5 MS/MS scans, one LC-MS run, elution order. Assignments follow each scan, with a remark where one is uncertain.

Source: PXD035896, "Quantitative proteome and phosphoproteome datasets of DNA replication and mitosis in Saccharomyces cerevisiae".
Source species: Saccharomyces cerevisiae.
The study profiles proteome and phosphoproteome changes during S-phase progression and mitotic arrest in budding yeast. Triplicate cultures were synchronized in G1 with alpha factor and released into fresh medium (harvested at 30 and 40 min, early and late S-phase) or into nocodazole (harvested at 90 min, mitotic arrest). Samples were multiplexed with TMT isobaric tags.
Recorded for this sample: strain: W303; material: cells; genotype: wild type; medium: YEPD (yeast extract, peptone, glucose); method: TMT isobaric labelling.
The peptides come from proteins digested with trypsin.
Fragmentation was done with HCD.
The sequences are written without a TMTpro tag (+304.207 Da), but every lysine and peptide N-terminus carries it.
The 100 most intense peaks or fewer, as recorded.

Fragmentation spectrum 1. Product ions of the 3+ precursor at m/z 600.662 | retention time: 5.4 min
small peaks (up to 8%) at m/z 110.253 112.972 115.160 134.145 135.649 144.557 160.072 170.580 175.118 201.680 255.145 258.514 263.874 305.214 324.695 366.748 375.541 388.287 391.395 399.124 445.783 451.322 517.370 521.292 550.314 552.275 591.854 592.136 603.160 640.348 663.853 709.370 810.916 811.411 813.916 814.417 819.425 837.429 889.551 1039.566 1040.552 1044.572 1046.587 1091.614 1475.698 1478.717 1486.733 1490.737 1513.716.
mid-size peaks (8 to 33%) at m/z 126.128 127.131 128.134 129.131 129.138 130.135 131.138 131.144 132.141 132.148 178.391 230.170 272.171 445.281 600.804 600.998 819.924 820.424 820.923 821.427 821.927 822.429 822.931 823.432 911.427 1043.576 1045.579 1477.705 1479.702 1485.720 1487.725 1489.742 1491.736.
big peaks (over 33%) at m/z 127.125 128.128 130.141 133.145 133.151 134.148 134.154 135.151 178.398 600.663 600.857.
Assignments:
  126.128 reporter ion
  127.125 reporter ion
  127.131 reporter ion
  128.128 reporter ion
  128.134 reporter ion
  129.131 reporter ion
  129.138 reporter ion
  130.135 reporter ion
  130.141 reporter ion
  131.138 reporter ion
  131.144 reporter ion
  132.141 reporter ion
  132.148 reporter ion
  133.145 reporter ion
  133.151 reporter ion
  134.145 reporter ion
  134.148 reporter ion
  134.154 reporter ion
  135.151 reporter ion
  175.118 y1
  255.145 y2-NH3
  272.171 y2
  305.214 cleaved tag
  445.281 y5^2
  445.783 y5^2+i
  521.292 b2
  600.663 prec^3
  600.998 prec^3+i
  640.348 y9^2
  709.370 b4
  889.551 y5
  911.427 b6
  1091.614 y7
What it could be:
1) TDSTSDANKPR, probability 65%

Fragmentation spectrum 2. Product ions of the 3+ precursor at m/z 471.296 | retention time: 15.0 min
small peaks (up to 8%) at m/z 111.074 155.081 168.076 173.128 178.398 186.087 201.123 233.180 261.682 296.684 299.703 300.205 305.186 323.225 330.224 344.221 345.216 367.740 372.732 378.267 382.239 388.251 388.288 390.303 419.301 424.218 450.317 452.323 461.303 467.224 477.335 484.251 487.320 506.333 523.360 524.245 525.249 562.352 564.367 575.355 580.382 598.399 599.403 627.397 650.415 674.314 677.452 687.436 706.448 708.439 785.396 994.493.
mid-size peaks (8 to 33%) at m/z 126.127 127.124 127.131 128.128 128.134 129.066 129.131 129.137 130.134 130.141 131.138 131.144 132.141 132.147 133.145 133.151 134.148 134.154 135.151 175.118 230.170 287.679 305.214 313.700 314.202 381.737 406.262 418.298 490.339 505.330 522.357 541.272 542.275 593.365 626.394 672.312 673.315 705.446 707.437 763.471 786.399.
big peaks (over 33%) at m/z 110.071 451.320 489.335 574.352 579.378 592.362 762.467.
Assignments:
  126.127 reporter ion
  127.124 reporter ion
  127.131 reporter ion
  128.128 reporter ion
  128.134 reporter ion
  129.131 reporter ion
  129.137 reporter ion
  130.134 reporter ion
  130.141 reporter ion
  131.138 reporter ion
  131.144 reporter ion
  132.141 reporter ion
  132.147 reporter ion
  133.145 reporter ion
  133.151 reporter ion
  134.148 reporter ion
  134.154 reporter ion
  135.151 reporter ion
  261.682 y2^2
  305.214 cleaved tag
  451.320 y1
  452.323 y1+i
  477.335 a2
  487.320 b2-H2O
  505.330 b2
  506.333 b2+i
  522.357 y2
  523.360 y2+i
  564.367 a3
  574.352 b3-H2O
  575.355 b3-H2O+i
  592.362 b3
  593.365 b3+i
  677.452 a4
  687.436 b4-H2O
  705.446 b4
  706.448 b4+i
  707.437 y4
  708.439 y4+i
What it could be:
1) SISINAAK, probability 55%

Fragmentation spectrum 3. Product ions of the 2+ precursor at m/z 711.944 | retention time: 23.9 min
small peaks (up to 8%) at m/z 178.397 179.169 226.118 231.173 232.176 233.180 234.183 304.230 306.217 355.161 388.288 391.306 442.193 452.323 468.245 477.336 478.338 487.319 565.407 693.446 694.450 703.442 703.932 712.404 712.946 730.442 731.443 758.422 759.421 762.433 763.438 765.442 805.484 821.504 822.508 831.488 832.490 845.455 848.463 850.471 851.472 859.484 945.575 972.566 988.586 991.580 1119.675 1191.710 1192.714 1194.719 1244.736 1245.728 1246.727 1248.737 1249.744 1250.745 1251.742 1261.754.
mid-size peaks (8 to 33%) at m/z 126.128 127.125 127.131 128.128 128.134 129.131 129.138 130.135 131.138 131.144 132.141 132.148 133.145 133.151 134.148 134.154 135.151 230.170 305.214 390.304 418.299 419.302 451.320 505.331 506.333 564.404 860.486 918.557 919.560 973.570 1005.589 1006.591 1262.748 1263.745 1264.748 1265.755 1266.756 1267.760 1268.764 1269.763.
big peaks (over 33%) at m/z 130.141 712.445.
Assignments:
  126.128 reporter ion
  127.125 reporter ion
  127.131 reporter ion
  128.128 reporter ion
  128.134 reporter ion
  129.131 reporter ion
  129.138 reporter ion
  130.135 reporter ion
  130.141 reporter ion
  131.138 reporter ion
  131.144 reporter ion
  132.141 reporter ion
  132.148 reporter ion
  133.145 reporter ion
  133.151 reporter ion
  134.148 reporter ion
  134.154 reporter ion
  135.151 reporter ion
  305.214 cleaved tag
  306.217 cleaved tag+i
  355.161 int(PQE)
  390.304 a1
  391.306 a1+i
  418.299 b1
  419.302 b1+i
  442.193 int(SPQE)
  451.320 y1
  452.323 y1+i
  468.245 int(PQEL)
  477.336 a2
  478.338 a2+i
  487.319 b2-H2O
  505.331 b2
  506.333 b2+i
  564.404 y2
  565.407 y2+i
  693.446 y3
  694.450 y3+i
  730.442 b4
  731.443 b4+i
  821.504 y4
  831.488 a5
  859.484 b5
  918.557 y5
  972.566 b6
  1005.589 y6
What it could be:
1) LSPQELK, probability 95%
Explained intensity: 60% | Protein: mRNA stability protein IGO2 (IGO2, Q9P305) | Location: 30-36 | Taxon: Saccharomyces cerevisiae

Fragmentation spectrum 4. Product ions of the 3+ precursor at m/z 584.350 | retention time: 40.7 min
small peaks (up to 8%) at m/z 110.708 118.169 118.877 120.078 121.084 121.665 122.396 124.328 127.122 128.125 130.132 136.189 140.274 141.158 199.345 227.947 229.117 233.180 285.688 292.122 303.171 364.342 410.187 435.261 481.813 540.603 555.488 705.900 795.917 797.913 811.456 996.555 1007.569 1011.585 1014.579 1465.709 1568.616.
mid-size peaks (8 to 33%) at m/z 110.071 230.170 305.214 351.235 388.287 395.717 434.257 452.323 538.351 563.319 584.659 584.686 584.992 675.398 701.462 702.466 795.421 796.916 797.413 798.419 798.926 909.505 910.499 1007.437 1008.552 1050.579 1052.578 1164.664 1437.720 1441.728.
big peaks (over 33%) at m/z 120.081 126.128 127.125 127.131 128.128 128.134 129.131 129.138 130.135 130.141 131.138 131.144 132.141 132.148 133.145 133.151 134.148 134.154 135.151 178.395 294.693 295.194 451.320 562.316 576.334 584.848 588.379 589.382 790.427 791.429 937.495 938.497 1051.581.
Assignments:
  110.071 H immonium
  120.081 F immonium
  121.084 F immonium+i
  126.128 reporter ion
  127.122 reporter ion
  127.125 reporter ion
  127.131 reporter ion
  128.125 reporter ion
  128.128 reporter ion
  128.134 reporter ion
  129.131 reporter ion
  129.138 reporter ion
  130.132 reporter ion
  130.135 reporter ion
  130.141 reporter ion
  131.138 reporter ion
  131.144 reporter ion
  132.141 reporter ion
  132.148 reporter ion
  133.145 reporter ion
  133.151 reporter ion
  134.148 reporter ion
  134.154 reporter ion
  135.151 reporter ion
  229.117 int(ID)
  294.693 y2^2
  295.194 y2^2+i
  305.214 cleaved tag
  351.235 y3^2
  434.257 b1
  435.261 b1+i
  451.320 y1
  452.323 y1+i
  562.316 b2
  563.319 b2+i
  588.379 y2
  589.382 y2+i
  675.398 b3
  701.462 y3
  702.466 y3+i
  790.427 b4
  791.429 b4+i
  909.505 a5
  937.495 b5
  938.497 b5+i
  1050.579 b6
What it could be:
1) EQIDFLIHK, probability 99%
Explained intensity: 75% | Protein: Protein RCR2 (RCR2, Q03446) | Location: 5-13 | Taxon: Saccharomyces cerevisiae

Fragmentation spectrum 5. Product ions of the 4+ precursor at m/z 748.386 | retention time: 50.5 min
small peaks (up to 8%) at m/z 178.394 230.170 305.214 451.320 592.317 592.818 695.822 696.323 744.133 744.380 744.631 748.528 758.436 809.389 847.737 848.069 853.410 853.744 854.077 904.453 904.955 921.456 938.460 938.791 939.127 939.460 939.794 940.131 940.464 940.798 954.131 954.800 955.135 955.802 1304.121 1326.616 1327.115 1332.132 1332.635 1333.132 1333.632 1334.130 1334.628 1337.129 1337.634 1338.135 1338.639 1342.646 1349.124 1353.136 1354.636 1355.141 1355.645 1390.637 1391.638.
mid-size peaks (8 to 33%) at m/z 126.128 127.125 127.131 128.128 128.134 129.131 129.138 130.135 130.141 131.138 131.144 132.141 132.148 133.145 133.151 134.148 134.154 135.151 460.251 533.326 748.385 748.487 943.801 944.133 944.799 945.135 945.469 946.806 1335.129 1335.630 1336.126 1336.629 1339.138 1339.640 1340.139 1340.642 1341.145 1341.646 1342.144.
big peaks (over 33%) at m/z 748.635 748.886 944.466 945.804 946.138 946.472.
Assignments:
  126.128 reporter ion
  127.125 reporter ion
  127.131 reporter ion
  128.128 reporter ion
  128.134 reporter ion
  129.131 reporter ion
  129.138 reporter ion
  130.135 reporter ion
  130.141 reporter ion
  131.138 reporter ion
  131.144 reporter ion
  132.141 reporter ion
  132.148 reporter ion
  133.145 reporter ion
  133.151 reporter ion
  134.148 reporter ion
  134.154 reporter ion
  135.151 reporter ion
  305.214 cleaved tag
  460.251 y4
  533.326 b2
  695.822 y12^2
  696.323 y12^2+i
  744.133 prec-NH3^4
  744.380 prec-NH3^4+i
  744.631 prec-NH3^4+2i
  748.385 prec^4
  758.436 b4
  809.389 y7
  1390.637 y12
  1391.638 y12+i
What it could be:
1) DLPQLSSQLNSIPYYSAPHDPSTR, probability 90%
Explained intensity: 28% | Protein: Repressor ROX1 (ROX1, P25042) | Location: 190-213 | Taxon: Saccharomyces cerevisiae